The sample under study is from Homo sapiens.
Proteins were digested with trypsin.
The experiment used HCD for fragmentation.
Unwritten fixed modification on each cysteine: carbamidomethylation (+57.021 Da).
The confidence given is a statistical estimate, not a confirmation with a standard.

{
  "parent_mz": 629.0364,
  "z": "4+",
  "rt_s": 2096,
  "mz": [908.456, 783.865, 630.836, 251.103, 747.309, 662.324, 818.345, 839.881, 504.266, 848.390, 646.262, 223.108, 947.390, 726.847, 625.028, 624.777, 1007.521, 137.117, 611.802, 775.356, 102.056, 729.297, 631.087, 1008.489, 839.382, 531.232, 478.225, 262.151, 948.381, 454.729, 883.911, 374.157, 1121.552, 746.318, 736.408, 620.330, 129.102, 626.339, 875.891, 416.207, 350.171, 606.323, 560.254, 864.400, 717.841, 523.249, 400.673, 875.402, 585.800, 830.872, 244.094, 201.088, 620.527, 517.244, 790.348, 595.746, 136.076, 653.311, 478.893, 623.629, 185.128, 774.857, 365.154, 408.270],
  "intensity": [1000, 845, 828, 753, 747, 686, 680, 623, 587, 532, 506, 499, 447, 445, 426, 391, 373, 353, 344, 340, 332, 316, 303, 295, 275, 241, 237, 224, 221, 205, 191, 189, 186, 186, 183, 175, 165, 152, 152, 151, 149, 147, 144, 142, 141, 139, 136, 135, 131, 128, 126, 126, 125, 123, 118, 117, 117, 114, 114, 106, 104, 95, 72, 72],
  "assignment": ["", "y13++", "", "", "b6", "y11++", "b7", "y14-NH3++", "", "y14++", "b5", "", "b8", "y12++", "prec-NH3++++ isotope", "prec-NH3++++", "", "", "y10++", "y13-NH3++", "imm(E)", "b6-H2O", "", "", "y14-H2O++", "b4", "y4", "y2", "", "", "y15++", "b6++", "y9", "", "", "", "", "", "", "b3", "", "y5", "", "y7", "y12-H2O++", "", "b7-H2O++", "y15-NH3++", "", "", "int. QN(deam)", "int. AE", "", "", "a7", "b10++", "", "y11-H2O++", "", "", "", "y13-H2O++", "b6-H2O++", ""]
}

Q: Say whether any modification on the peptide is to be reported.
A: Yes. To report: deamidation on N4.

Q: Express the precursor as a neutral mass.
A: Taking the proton mass 1.00728 off the m/z and then multiplying by 4 gives 2512.116 Da.

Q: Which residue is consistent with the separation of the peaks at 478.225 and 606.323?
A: Peak-to-peak difference 128.098; matches lysine (K), residue mass 128.095.

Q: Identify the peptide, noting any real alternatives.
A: RMQN(deam)DTAENETTEKEEKSESR - 0.95; else RMQ(deam)NDTAENETTEKEEKSESR - 0.05

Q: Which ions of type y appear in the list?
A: y2, y4, y5, y7, y9, y10, y11, y12, y13, y14 and y15.